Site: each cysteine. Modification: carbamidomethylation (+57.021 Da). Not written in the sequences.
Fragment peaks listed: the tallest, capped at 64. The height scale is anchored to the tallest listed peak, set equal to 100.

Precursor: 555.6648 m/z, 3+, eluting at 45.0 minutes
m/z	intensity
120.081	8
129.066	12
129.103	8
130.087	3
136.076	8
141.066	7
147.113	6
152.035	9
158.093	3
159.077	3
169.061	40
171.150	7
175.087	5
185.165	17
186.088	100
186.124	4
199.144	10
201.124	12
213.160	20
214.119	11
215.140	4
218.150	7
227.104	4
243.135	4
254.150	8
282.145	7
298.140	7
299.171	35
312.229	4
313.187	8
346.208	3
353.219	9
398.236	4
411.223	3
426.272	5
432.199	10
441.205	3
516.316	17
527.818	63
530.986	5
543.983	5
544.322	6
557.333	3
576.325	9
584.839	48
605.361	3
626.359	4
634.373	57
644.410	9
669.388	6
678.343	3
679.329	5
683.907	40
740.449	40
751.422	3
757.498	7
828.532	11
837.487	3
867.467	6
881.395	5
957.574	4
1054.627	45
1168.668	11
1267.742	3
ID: GQLVVNPEALKILSAI
Chance of being right: 90%
PTMs: none
Calculated monoisotopic mass: 1663.9873 Da
Precursor error: -8.8 ppm
Explained intensity: 63%
Backbone bonds with an ion: 8 of 15
Protein match: Guanylate-binding protein 2 (GBP2, P32456)
Location: 19-34
Measured neutral mass: 1663.973 Da
Fragment ions:
757.498,y7
828.532,y8
957.574,y9
1054.627,y10
527.818,y10 2+
1168.668,y11
584.839,y11 2+
1267.742,y12
634.373,y12 2+
683.907,y13 2+
740.449,y14 2+
186.088,b2
299.171,b3
398.236,b4
576.325,y11-NH3 2+
169.061,b2-NH3
282.145,b3-NH3
158.093,a2

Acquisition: Species sampled: Homo sapiens. The technique used to fragment the peptides was HCD.